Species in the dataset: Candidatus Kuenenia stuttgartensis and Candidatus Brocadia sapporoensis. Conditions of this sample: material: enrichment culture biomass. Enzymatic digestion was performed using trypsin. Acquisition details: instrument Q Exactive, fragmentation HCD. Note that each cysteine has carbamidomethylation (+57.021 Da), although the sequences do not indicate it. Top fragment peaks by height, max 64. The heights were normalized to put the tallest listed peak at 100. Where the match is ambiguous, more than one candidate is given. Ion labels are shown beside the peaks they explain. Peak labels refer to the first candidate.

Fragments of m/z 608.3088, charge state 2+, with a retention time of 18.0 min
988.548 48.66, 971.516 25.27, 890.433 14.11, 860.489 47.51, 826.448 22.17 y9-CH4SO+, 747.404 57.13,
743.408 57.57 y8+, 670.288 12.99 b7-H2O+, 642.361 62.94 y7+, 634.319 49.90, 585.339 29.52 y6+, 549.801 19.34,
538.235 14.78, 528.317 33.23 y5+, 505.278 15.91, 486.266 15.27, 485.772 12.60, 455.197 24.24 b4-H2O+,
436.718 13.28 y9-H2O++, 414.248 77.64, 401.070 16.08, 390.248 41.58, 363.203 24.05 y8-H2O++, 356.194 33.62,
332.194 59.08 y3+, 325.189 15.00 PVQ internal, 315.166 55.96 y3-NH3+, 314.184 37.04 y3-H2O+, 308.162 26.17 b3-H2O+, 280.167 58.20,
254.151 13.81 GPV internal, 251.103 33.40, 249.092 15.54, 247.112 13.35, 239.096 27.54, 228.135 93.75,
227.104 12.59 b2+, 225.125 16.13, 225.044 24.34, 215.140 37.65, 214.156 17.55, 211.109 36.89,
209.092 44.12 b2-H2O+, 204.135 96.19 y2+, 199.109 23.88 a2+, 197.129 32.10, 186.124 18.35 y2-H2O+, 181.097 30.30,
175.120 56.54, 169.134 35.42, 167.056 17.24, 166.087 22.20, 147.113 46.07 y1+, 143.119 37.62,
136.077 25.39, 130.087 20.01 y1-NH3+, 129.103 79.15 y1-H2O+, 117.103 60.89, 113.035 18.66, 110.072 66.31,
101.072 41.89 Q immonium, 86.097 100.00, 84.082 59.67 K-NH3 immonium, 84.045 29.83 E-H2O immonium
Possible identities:
1. EPVM(ox)TGGPVQGK - 99%
Formula: C51H86N14O18S; Calculated monoisotopic mass: 1214.5965 Da; Explained intensity: 41%; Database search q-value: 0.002; From protein: Hydrazine synthase subunit alpha (kuste2861, Q1Q0T2); Residues: 28-39; Measured neutral mass: 1214.603 Da; Stretches of unproven order: E1-P2, V3-M4, P8-V9